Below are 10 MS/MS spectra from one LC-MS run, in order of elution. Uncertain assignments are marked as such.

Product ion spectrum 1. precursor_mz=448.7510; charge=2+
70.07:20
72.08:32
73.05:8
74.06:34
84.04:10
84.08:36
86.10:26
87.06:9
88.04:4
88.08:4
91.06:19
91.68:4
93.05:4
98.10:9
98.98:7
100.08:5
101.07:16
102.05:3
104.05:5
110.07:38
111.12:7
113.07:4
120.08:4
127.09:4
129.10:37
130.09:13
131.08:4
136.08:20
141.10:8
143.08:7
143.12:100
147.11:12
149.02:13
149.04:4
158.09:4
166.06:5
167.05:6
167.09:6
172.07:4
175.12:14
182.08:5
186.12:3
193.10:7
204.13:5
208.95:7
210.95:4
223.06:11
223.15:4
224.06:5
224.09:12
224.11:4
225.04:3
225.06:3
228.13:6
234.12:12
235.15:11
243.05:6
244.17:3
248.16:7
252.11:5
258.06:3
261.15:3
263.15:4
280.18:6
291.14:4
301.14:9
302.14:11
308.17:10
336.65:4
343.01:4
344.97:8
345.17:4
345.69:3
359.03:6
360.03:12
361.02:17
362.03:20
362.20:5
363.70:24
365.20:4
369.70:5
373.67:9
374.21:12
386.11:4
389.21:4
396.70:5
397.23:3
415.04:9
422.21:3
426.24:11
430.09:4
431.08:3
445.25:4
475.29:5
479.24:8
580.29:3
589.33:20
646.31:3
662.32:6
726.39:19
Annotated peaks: [(147.11, "y1 +K"), (248.16, "y2 +T"), (362.20, "y3 +N"), (475.29, "y4 +L"), (589.33, "y5 +N"), (726.39, "y6 +H"), (363.70, "y6^2"), (308.17, "b2 +(cam)-LH"), (422.21, "b3 +N"), (129.10, "y1-H2O"), (130.09, "y1-NH3"), (143.12, "a1"), (280.18, "a2"), (365.20, "int. HNL"), (479.24, "int. HNLN"), (74.06, "imm T"), (84.08, "imm K-NH3"), (86.10, "imm L/I"), (87.06, "imm N"), (110.07, "imm H")]
First choice: (cam)-LHNLNTK
Confidence: good
Theoretical neutral mass: 895.4876 Da
Precursor mass error: -0.1 ppm
Measured neutral mass: 895.487 Da

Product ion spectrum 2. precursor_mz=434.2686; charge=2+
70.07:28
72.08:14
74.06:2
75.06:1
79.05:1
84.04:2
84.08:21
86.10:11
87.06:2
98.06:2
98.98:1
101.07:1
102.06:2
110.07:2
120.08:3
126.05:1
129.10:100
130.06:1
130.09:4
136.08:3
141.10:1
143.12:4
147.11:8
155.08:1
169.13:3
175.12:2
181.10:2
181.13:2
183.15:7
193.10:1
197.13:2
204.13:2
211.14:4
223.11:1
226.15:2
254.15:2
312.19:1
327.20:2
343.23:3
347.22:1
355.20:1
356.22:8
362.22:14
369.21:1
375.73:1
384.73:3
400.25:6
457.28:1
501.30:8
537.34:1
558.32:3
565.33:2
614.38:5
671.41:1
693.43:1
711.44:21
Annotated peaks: [(147.11, "y1 +K"), (343.23, "y3 +PV"), (400.25, "y4 +G"), (501.30, "y5 +T"), (614.38, "y6 +L"), (711.44, "y7 +P"), (356.22, "y7^2"), (254.15, "b2 +(cam)-VP"), (130.09, "y1-NH3"), (693.43, "y7-H2O"), (347.22, "y7-H2O^2"), (129.10, "a1"), (226.15, "a2"), (155.08, "int. GP"), (169.13, "int. PV-CO"), (183.15, "int. PL-CO"), (197.13, "int. PV"), (211.14, "int. PL"), (312.19, "int. PLT"), (355.20, "int. TGPV"), (369.21, "int. PLTG"), (565.33, "int. PLTGPV"), (70.07, "imm P"), (72.08, "imm V"), (74.06, "imm T"), (84.08, "imm K-NH3"), (86.10, "imm L/I")]
First choice: (cam)-VPLTGPVK
Confidence: fair
Measured neutral mass: 866.523 Da

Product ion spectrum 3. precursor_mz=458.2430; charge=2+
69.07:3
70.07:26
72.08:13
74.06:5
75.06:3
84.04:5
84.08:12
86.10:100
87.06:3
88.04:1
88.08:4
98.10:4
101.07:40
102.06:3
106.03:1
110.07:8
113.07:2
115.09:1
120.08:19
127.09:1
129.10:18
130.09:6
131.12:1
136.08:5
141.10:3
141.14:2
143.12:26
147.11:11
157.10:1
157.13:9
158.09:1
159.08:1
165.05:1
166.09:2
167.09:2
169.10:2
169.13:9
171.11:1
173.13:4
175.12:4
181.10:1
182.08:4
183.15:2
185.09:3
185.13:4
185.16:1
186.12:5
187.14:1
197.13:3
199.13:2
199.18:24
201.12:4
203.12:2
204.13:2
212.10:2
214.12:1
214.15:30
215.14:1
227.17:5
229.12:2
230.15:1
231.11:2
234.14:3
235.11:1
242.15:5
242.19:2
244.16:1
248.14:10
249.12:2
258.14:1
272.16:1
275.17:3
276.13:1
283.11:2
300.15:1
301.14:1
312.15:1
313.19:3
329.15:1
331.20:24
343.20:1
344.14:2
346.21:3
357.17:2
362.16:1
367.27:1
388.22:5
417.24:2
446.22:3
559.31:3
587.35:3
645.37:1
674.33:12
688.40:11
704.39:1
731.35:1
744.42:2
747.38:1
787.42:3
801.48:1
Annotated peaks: [(147.11, "y1 +K"), (234.14, "y2 +S"), (331.20, "y3 +P"), (446.22, "y4 +D"), (559.31, "y5 +L"), (674.33, "y6 +D"), (787.42, "y7 +L"), (242.15, "b2 +(cam)-AL"), (357.17, "b3 +D"), (129.10, "y1-H2O"), (130.09, "y1-NH3"), (313.19, "y3-H2O"), (101.07, "a1"), (214.15, "a2"), (157.10, "int. PS-CO"), (185.09, "int. PS"), (201.12, "int. LD-CO"), (229.12, "int. LD"), (344.14, "int. DLD"), (70.07, "imm P"), (84.08, "imm K-NH3"), (86.10, "imm L/I"), (88.04, "imm D")]
First choice: (cam)-ALDLDPSK
Confidence: good
Theoretical neutral mass: 914.4709 Da
Precursor mass error: +0.6 ppm
Measured neutral mass: 914.471 Da

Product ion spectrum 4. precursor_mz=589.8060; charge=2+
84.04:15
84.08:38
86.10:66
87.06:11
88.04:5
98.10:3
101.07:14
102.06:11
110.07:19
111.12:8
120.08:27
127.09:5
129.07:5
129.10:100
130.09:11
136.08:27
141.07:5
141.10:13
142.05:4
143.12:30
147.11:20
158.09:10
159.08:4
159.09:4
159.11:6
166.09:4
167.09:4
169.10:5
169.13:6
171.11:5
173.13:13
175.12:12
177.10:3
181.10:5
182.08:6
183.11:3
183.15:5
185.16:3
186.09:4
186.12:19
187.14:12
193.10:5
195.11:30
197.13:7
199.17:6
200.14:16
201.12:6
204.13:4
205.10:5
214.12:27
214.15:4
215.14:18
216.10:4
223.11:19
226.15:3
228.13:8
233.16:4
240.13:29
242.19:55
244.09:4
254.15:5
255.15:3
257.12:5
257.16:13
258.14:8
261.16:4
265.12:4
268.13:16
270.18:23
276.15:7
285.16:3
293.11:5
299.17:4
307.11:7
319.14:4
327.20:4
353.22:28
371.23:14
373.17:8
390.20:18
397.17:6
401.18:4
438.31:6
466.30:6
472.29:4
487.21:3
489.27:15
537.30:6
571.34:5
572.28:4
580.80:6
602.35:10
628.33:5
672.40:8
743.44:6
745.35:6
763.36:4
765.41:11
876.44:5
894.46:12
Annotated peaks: [(147.11, "y1 +K"), (276.15, "y2 +E"), (390.20, "y3 +N"), (489.27, "y4 +V"), (602.35, "y5 +L"), (765.41, "y6 +Y"), (894.46, "y7 +E"), (186.09, "b1 +(cam)-Q"), (285.16, "b2 +V"), (129.10, "y1-H2O"), (130.09, "y1-NH3"), (258.14, "y2-H2O"), (373.17, "y3-NH3"), (876.44, "y7-H2O"), (268.13, "b2-NH3"), (397.17, "b3-NH3"), (158.09, "a1"), (257.16, "a2"), (580.80, "parent-H2O^2"), (327.20, "int. LVN"), (84.04, "imm E-H2O"), (84.08, "imm K-NH3"), (86.10, "imm L/I"), (87.06, "imm N"), (101.07, "imm Q"), (102.06, "imm E"), (136.08, "imm Y")]
First choice: (cam)-QVEYLVNEK
Confidence: fair
Measured neutral mass: 1177.597 Da

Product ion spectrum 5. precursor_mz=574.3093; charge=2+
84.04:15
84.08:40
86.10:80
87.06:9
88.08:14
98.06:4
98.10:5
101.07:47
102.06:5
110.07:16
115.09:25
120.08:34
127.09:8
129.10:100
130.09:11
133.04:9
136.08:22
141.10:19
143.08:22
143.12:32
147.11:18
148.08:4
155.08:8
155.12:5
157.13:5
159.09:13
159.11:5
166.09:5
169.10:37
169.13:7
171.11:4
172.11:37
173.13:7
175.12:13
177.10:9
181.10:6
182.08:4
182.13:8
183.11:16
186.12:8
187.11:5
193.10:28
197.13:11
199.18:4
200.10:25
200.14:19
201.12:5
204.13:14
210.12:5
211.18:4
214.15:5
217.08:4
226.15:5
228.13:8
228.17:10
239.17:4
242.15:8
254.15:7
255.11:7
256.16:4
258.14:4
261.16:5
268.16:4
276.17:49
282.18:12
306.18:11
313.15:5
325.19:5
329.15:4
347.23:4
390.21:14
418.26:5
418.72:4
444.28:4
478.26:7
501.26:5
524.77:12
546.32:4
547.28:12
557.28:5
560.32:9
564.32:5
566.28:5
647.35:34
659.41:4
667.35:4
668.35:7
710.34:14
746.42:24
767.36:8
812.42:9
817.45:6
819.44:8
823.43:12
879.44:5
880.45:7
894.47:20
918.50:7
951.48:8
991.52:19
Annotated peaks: [(175.12, "y1 +R"), (276.17, "y2 +T"), (547.28, "y5 +GVD"), (710.34, "y6 +Y"), (823.43, "y7 +I"), (894.47, "y8 +A"), (991.52, "y9 +P"), (254.15, "b2 +(cam)-VP"), (325.19, "b3 +A"), (129.10, "a1"), (226.15, "a2"), (282.18, "int. PAI"), (86.10, "imm L/I"), (136.08, "imm Y")]
First choice: (cam)-VPAIYGVDTR
Confidence: fair
Measured neutral mass: 1146.604 Da

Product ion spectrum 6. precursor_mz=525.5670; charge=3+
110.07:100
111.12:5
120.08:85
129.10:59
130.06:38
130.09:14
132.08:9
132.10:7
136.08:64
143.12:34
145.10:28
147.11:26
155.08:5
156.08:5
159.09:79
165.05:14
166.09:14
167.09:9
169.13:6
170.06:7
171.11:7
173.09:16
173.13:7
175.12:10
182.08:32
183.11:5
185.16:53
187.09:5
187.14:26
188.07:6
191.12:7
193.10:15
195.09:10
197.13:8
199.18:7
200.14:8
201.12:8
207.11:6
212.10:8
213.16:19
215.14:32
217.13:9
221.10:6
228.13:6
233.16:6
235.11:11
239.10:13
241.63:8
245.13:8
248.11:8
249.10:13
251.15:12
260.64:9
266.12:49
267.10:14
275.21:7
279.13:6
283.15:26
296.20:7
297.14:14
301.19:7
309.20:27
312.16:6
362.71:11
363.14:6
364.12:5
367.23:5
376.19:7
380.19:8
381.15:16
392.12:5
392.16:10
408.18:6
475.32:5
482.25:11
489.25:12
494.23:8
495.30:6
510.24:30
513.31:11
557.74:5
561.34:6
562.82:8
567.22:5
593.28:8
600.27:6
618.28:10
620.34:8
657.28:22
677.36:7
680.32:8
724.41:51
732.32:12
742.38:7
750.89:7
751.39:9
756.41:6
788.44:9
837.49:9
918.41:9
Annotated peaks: [(182.08, "y1 +Y"), (239.10, "y2 +G"), (489.25, "y4 +HL"), (245.13, "y4^2"), (618.28, "y5 +E"), (732.32, "y6 +N"), (918.41, "y7 +W"), (266.12, "b3 +AGH"), (510.24, "b5 +PF"), (657.28, "b6 +M(ox)"), (600.27, "y5-H2O"), (248.11, "b3-H2O"), (593.28, "b6-CH4SO"), (482.25, "a5"), (363.14, "int. NEH-H2O"), (380.19, "int. EHL"), (381.15, "int. NEH"), (392.16, "int. PFM(ox)"), (494.23, "int. NEHL"), (110.07, "imm H"), (120.08, "imm F"), (136.08, "imm Y"), (159.09, "imm W")]
First choice: AGHPFM(ox)WNEHLGY
Confidence: firm
Theoretical neutral mass: 1573.6772 Da
Precursor mass error: +1.2 ppm
Measured neutral mass: 1573.679 Da
Peptide ends: one end was not made by the enzyme

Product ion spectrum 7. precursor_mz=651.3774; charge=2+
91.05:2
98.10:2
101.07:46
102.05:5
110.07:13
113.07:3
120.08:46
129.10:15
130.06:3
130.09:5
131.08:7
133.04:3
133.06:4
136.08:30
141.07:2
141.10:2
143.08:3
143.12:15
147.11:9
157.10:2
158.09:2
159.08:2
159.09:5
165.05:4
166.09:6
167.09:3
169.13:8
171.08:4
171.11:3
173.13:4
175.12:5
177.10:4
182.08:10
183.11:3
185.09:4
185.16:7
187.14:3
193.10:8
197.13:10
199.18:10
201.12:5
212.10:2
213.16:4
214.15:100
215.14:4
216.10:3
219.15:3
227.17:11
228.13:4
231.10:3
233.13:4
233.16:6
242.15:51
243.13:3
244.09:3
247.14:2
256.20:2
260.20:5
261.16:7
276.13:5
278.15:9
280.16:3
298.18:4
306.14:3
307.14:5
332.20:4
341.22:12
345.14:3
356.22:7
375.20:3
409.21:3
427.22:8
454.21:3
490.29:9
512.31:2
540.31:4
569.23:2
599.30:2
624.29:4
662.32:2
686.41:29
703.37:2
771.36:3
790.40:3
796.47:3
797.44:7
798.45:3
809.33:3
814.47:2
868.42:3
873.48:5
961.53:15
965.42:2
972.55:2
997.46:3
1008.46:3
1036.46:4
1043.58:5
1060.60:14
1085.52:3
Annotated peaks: [(147.11, "y1 +K"), (260.20, "y2 +L"), (490.29, "y4 +TE"), (686.41, "y6 +PV"), (814.47, "y7 +Q"), (961.53, "y8 +F"), (1060.60, "y9 +V"), (242.15, "b2 +(cam)-AL"), (341.22, "b3 +V"), (129.10, "y1-H2O"), (130.09, "y1-NH3"), (797.44, "y7-NH3"), (1043.58, "y9-NH3"), (101.07, "a1"), (214.15, "a2"), (169.13, "int. PV-CO"), (173.13, "int. VT-CO"), (183.11, "int. VT-H2O"), (185.16, "int. LV-CO"), (197.13, "int. PV"), (201.12, "int. VT"), (213.16, "int. LV"), (219.15, "int. VF-CO"), (231.10, "int. TE"), (247.14, "int. VF"), (276.13, "int. FQ"), (280.16, "int. PVT-H2O"), (298.18, "int. PVT"), (375.20, "int. VFQ"), (427.22, "int. PVTE"), (540.31, "int. PVTEL"), (102.05, "imm E"), (120.08, "imm F")]
First choice: (cam)-ALVFQPVTELK
Confidence: fair
Measured neutral mass: 1300.740 Da

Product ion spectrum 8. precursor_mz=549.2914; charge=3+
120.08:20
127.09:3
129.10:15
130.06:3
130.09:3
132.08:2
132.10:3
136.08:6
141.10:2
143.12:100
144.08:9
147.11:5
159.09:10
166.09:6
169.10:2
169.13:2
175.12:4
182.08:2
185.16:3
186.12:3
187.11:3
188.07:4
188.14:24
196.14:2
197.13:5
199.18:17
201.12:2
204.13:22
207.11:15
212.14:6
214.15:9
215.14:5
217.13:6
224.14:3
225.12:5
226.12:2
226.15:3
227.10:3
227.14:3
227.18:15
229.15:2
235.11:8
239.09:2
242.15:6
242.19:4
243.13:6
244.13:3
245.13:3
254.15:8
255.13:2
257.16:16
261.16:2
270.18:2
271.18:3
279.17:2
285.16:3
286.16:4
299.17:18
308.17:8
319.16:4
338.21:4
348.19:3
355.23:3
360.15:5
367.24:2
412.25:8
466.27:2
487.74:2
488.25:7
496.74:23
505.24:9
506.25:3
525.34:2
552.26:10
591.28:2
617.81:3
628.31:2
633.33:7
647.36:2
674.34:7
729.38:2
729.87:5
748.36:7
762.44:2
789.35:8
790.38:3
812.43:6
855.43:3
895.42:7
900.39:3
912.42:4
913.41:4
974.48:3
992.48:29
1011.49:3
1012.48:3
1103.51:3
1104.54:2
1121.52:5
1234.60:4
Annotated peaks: [(147.11, "y1 +K"), (204.13, "y2 +G"), (319.16, "y3 +D"), (505.24, "y4 +W"), (633.33, "y5 +K"), (748.36, "y6 +D"), (895.42, "y7 +F"), (992.48, "y8 +P"), (496.74, "y8^2"), (1121.52, "y9 +E"), (1234.60, "y10 +L"), (617.81, "y10^2"), (674.34, "y11^2 +L"), (299.17, "b2 +(cam)-LQ"), (412.25, "b3 +L"), (525.34, "b4 +L"), (129.10, "y1-H2O"), (130.09, "y1-NH3"), (186.12, "y2-H2O"), (187.11, "y2-NH3"), (974.48, "y8-H2O"), (487.74, "y8-H2O^2"), (1103.51, "y9-H2O"), (552.26, "y9-H2O^2"), (729.87, "y12-NH3^2"), (143.12, "a1"), (271.18, "a2"), (199.18, "int. LL-CO"), (214.15, "int. QL-CO"), (215.14, "int. LE-CO"), (217.13, "int. PF-CO"), (225.12, "int. LE-H2O"), (227.10, "int. EP"), (227.18, "int. LL"), (242.15, "int. QL"), (243.13, "int. LE"), (244.13, "int. DK"), (245.13, "int. PF"), (355.23, "int. QLL"), (360.15, "int. PFD"), (488.25, "int. PFDK"), (789.35, "int. PFDKWD"), (120.08, "imm F"), (159.09, "imm W")]
First choice: (cam)-LQLLEPFDKWDGK
Confidence: fair
Measured neutral mass: 1644.852 Da

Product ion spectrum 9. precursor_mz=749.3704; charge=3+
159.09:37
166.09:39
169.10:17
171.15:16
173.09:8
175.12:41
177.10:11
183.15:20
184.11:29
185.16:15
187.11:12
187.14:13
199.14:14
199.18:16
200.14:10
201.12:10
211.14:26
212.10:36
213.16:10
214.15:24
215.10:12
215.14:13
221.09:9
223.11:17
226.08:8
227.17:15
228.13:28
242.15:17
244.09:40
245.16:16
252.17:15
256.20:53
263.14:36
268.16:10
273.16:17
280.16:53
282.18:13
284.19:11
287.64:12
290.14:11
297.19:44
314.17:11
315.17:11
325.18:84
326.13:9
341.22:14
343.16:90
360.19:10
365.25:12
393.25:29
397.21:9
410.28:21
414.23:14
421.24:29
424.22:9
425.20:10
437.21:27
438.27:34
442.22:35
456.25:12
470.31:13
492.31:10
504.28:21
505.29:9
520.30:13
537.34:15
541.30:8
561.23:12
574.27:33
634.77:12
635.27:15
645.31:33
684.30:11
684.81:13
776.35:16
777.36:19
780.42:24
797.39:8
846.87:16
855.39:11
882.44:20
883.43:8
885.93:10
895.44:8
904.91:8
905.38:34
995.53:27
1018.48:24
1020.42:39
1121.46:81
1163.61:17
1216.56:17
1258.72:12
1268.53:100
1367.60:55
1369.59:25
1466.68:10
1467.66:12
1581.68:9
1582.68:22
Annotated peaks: [(175.12, "y1 +R"), (290.14, "y2 +D"), (437.21, "y3 +F"), (574.27, "y4 +H"), (287.64, "y4^2"), (645.31, "y5 +A"), (776.35, "y6 +M"), (905.38, "y7 +E"), (1020.42, "y8 +D"), (1121.46, "y9 +T"), (561.23, "y9^2"), (1268.53, "y10 +F"), (634.77, "y10^2"), (1367.60, "y11 +V"), (684.30, "y11^2"), (1466.68, "y12 +V"), (1581.68, "y13 +D"), (855.39, "y14^2 +Q"), (904.91, "y15^2 +V"), (212.10, "b2 +(cam)-GP"), (325.18, "b3 +L"), (438.27, "b4 +L"), (537.34, "b5 +V"), (780.42, "b7 +QD"), (846.87, "y14-NH3^2"), (184.11, "a2"), (297.19, "a3"), (410.28, "a4"), (314.17, "int. DVV"), (341.22, "int. LVQ"), (343.16, "int. VQD"), (442.22, "int. VQDV"), (456.25, "int. LVQD"), (635.27, "y10^2 M+1"), (684.81, "y11^2 M+1")]
First choice: (cam)-GPLLVQDVVFTDEMAHFDR
Confidence: fair
Measured neutral mass: 2245.089 Da

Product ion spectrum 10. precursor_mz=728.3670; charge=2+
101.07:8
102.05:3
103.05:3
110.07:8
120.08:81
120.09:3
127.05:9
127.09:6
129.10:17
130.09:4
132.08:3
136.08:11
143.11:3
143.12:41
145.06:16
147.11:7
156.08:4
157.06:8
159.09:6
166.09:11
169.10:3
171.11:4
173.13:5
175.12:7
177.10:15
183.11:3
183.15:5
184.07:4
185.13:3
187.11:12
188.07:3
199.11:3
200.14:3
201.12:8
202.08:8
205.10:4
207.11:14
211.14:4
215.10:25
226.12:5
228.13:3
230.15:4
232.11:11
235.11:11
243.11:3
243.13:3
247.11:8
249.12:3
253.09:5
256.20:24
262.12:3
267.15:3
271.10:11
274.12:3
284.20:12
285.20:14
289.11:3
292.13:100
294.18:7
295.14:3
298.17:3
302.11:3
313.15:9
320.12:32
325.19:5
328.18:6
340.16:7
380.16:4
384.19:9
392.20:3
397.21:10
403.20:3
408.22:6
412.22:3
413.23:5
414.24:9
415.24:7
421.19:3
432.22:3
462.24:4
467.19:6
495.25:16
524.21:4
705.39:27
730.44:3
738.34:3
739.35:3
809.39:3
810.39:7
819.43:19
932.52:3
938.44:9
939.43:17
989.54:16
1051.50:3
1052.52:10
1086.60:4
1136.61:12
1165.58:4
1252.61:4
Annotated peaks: [(147.11, "y1 +K"), (294.18, "y2 +F"), (408.22, "y3 +N"), (495.25, "y4 +S"), (705.39, "y6 +PI"), (819.43, "y7 +N"), (932.52, "y8 +I"), (989.54, "y9 +G"), (1136.61, "y10 +F"), (320.12, "b2 +(cam)-DF"), (467.19, "b3 +F"), (524.21, "b4 +G"), (129.10, "y1-H2O"), (130.09, "y1-NH3"), (302.11, "b2-H2O"), (145.06, "a1"), (292.13, "a2"), (298.17, "int. PIS"), (325.19, "int. INP"), (412.22, "int. NPIS"), (432.22, "int. FGIN"), (120.08, "imm F")]
First choice: (cam)-DFFGINPISNFK
Confidence: fair
Runners-up: D(cam)FFGINPISNFK, speculative
Same sequence; the site is what is uncertain.
Measured neutral mass: 1454.719 Da

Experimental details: The sample: material: liver. enzyme=trypsin. The technique used to fragment the peptides was HCD.